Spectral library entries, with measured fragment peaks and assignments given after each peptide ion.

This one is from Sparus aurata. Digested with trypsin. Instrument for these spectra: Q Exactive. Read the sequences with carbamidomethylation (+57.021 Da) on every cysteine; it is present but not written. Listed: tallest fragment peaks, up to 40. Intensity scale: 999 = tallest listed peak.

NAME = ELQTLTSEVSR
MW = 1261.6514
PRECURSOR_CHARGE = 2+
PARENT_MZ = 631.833
92.654 | 84
101.071 | 319 Q immonium
102.055 | 49 a_1
169.097 | 49
175.119 | 147 y_1
185.092 | 62
197.128 | 243
212.103 | 142 internal QT-H2O
213.087 | 108
215.139 | 474 a_2
225.123 | 121 b_2-H2O
230.113 | 56 internal QT
242.150 | 66 internal LQ
243.133 | 45 b_2
262.151 | 75 y_2
325.186 | 49
326.170 | 46
343.196 | 45 a_3
353.181 | 184 b_3-H2O
361.218 | 115 y_3
371.192 | 46 b_3
387.198 | 54
409.208 | 49
436.219 | 189
454.229 | 109 b_4-H2O
472.241 | 67 b_4
490.262 | 89 y_4
492.758 | 103
501.764 | 112 y_9-H2O++
577.293 | 391 y_5
587.313 | 82
634.315 | 65
660.334 | 46 y_6-H2O
678.341 | 999 y_6
791.424 | 382 y_7
793.379 | 44
874.463 | 61 y_8-H2O
892.471 | 527 y_8
1003.502 | 47 y_9-NH3
1020.534 | 144 y_9
Estimated confidence: 99%

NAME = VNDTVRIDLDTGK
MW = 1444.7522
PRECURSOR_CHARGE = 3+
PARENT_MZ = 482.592
110.071 | 63
120.081 | 74
129.102 | 237 y_1-H2O
130.086 | 103 y_1-NH3
143.118 | 136
147.113 | 147 y_1
150.963 | 28
157.133 | 999
169.097 | 65
171.113 | 60
185.128 | 186
186.123 | 38 a_2
197.092 | 44 b_2-NH3
202.082 | 99
204.134 | 116 y_2
226.118 | 29
242.149 | 80
244.129 | 51
261.155 | 94
262.119 | 35
305.181 | 118 y_3
408.223 | 49
441.992 | 30
519.257 | 41
522.265 | 42
530.303 | 27
533.292 | 37 y_5
559.313 | 34 y_10++
609.297 | 174
616.827 | 47 y_11++
660.628 | 34
665.335 | 33 y_12-NH3++
722.380 | 51
737.671 | 31
761.393 | 34
762.380 | 32
779.403 | 490
813.445 | 38
1025.494 | 34
1042.515 | 78
Estimated confidence: 99%

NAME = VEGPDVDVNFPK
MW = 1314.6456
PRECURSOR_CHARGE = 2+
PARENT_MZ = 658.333
92.655 | 728
101.071 | 495
101.815 | 164
102.055 | 214 E immonium
120.081 | 319 F immonium
127.087 | 180
129.102 | 440 y_1-H2O
130.065 | 454
142.061 | 246
147.113 | 229 y_1
155.082 | 239
159.092 | 484
187.144 | 594
201.123 | 489 a_2
229.118 | 352 b_2
244.166 | 560 y_2
270.108 | 254 internal GPD
273.134 | 999
301.130 | 481
301.187 | 416
309.214 | 170
329.375 | 177
372.166 | 384
501.312 | 248
505.275 | 214 y_4
600.382 | 245
601.330 | 364
604.346 | 239 y_5
604.534 | 177
692.492 | 198
714.417 | 238
719.371 | 690 y_6
843.452 | 187
881.638 | 207
933.467 | 364 y_8
944.502 | 510
972.545 | 306
1015.539 | 654
1087.541 | 261 y_10
1247.235 | 194
Estimated confidence: 99%